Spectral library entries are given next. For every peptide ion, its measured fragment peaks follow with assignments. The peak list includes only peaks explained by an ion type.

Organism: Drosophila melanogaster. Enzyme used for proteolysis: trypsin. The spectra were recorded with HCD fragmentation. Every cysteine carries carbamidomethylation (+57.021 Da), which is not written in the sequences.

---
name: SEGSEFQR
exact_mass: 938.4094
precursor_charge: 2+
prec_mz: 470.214
mzs: [101.072, 102.056, 112.088, 120.081, 158.093, 175.120, 189.088, 199.072, 217.083, 256.094, 274.105, 286.152, 303.179, 433.221, 450.248, 561.280, 579.291, 666.323, 705.337, 706.325, 723.345, 834.382, 852.389]
intensities: [19, 53, 26, 24, 22, 170, 521, 28, 251, 36, 45, 34, 57, 29, 159, 18, 103, 93, 50, 32, 999, 55, 35]
assignment: ["imm. Q", "imm. E", "imm. R-NH3", "imm. F", "y1-NH3", "y1", "a2", "b2-H2O", "b2", "b3-H2O", "b3", "y2-NH3", "y2", "y3-NH3", "y3", "y4-H2O", "y4", "y5", "y6-H2O", "y6-NH3", "y6", "y7-H2O", "y7"]
Match confidence: secure

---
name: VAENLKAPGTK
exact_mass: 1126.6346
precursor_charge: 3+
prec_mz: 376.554
mzs: [102.056, 129.103, 130.087, 143.118, 147.113, 171.114, 228.135, 248.161, 256.130, 305.183, 315.131, 327.167, 384.225, 402.236, 406.239, 414.752, 427.269, 428.216, 455.263, 470.268, 473.274, 479.272, 514.792, 601.370, 714.454, 828.498]
intensities: [193, 999, 441, 358, 612, 207, 66, 133, 79, 84, 412, 61, 126, 832, 103, 241, 116, 126, 150, 133, 535, 142, 524, 539, 227, 321]
assignment: ["imm. E", "y1-H2O", "y1-NH3", "a2", "y1", "b2", "y5-H2O++", "y2", "int PGT", "y3", "int AEN", "int APGT", "y4-H2O", "y4", "y8-NH3++", "y8++", "int NLKA", "int AENL", "y5-H2O", "y9-H2O++", "y5", "y9++", "y10++", "y6", "y7", "y8"]
Match confidence: secure